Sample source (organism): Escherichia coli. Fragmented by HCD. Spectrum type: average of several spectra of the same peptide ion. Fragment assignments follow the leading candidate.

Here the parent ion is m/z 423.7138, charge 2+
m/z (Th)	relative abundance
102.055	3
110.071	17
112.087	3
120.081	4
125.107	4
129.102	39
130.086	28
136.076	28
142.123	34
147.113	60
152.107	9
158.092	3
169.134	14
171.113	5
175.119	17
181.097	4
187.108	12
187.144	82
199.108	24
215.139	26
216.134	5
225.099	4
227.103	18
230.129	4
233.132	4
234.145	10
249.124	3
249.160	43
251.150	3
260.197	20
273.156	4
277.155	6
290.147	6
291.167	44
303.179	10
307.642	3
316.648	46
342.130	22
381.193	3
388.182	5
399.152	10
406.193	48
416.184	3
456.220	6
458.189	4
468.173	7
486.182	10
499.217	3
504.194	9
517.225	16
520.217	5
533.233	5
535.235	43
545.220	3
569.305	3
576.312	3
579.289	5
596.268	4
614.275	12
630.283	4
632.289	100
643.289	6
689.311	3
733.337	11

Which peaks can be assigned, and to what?
147.11 is y1 +K, 234.15 is y2 +S, 291.17 is y3 +G, 406.19 is y4 +D, 535.24 is y5 +E, 632.29 is y6 +P, 316.65 is y6²⁺, 733.34 is y7 +T, 215.14 is b2 +IT, 129.10 is y1-H2O, 130.09 is y1-NH3, 216.13 is y2-H2O, 273.16 is y3-H2O, 388.18 is y4-H2O, 517.23 is y5-H2O, 614.28 is y6-H2O, 307.64 is y6-H2O²⁺, 187.14 is a2, 171.11 is int. TP-CO, 181.10 is int. TP-H2O, 199.11 is int. TP, 227.10 is int. PE, 342.13 is int. PED, 399.15 is int. PEDG, 486.18 is int. PEDGS, 102.06 is imm(E)

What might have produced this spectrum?
ITPEDGSK, 99%

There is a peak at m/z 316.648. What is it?
What appears at m/z 316.648 is y6²⁺, namely the last 6 residues (PEDGSK), charge 2+.